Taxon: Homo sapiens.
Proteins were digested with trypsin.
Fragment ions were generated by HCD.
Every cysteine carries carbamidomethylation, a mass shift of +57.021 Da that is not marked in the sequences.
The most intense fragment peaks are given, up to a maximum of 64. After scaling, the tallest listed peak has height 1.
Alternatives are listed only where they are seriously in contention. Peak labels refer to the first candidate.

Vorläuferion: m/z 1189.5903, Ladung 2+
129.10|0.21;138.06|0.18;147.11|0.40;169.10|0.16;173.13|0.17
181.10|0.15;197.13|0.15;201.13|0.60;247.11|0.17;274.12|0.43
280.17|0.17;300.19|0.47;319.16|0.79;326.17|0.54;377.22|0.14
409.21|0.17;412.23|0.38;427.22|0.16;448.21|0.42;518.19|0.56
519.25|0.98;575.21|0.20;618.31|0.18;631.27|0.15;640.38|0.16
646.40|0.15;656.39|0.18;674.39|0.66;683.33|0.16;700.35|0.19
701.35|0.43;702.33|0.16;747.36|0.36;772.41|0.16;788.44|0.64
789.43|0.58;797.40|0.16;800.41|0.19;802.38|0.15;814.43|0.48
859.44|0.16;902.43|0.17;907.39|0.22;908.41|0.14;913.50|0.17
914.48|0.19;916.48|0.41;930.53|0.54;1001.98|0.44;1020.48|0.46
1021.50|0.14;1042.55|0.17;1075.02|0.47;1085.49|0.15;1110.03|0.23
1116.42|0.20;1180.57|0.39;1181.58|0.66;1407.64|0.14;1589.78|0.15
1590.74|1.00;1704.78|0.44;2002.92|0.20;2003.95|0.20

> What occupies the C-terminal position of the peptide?
K, lysine.

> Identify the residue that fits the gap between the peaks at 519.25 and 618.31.
Spacing 99.06 -> valine (V), residue mass 99.07.

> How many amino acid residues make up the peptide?
22 residues long.

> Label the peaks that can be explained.
147.11 y_1 +K, 319.16 y_3 +GD, 448.21 y_4 +E, 519.25 y_5 +A, 618.31 y_6 +V, 747.36 y_7 +Q(deam), 907.39 y_8 +C, 1020.48 y_9 +I, 1590.74 y_15, 1704.78 y_16 +N, 902.43 y_17^2 +V, 1075.02 y_20^2 +FPT, 377.22 b_3 +KTF, 674.39 b_6 +PTV, 788.44 b_7 +N, 129.10 y_1-H2O, 656.39 b_6-H2O, 1021.50 b_19-H2O^2, 646.40 a_6, 1180.57 parent-H2O^2, 412.23 internal-PTVN

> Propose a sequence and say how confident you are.
- KTFPTVNPSTGEVICQ(deam)VAEGDK - 99%

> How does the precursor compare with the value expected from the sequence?
A theoretical m/z of 1189.5808 puts the error at +7.9 ppm.

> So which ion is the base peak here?
m/z 1590.74 is labelled y_15, which refers to the last 15 residues (PSTGEVICQVAEGDK), charge 1+.